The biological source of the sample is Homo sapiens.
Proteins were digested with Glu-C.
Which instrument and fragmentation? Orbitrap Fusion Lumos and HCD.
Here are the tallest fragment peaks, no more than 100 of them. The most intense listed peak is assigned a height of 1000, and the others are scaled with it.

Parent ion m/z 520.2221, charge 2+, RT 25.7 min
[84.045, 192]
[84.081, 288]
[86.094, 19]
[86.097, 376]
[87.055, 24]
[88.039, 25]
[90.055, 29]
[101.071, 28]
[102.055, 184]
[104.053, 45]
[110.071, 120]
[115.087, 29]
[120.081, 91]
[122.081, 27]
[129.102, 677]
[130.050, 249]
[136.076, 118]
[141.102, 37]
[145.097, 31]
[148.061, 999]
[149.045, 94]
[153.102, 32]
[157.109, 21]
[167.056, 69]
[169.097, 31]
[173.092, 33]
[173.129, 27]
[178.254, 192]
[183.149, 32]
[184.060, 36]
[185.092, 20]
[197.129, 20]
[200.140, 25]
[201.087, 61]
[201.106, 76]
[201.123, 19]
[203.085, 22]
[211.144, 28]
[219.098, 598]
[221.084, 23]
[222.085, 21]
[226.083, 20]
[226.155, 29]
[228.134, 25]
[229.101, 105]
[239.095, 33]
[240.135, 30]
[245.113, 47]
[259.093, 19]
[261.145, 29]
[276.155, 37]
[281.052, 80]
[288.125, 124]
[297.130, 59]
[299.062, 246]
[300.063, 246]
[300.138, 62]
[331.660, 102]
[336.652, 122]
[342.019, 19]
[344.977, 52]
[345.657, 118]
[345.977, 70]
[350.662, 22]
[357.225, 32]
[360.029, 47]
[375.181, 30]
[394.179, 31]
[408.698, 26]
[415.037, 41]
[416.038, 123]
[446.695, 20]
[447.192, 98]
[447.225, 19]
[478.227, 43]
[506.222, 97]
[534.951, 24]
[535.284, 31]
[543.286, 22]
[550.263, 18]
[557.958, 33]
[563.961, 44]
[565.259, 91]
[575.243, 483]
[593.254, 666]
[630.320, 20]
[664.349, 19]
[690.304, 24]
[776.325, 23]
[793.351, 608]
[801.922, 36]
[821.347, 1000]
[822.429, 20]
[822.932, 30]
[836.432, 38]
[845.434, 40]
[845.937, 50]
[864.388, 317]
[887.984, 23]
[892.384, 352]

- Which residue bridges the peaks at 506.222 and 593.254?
  The distance between the peaks is 87.032, which fits the residue mass of serine (S), 87.032.

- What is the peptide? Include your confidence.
  RSMMSPMAE
Posterior probability: 99%

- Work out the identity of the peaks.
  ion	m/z
imm. E-18	84.045
imm. E	102.055
imm. M	104.053
y(1)-18	130.050
y(1)	148.061
int SP	185.092
y(2)-18	201.087
int PM-28	201.106
int MA	203.085
y(2)	219.098
int PM	229.101
b(5)-18^2+	288.125
b(5)^2+	297.130
int PMA	300.138
b(6)-18^2+	336.652
b(6)^2+	345.657
b(3)	375.181
b(8)^2+	446.695
y(4)	447.192
a(4)	478.227
b(4)	506.222
a(5)	565.259
b(5)-18	575.243
b(5)	593.254
b(6)	690.304
a(7)	793.351
b(7)	821.347
a(8)	864.388
b(8)	892.384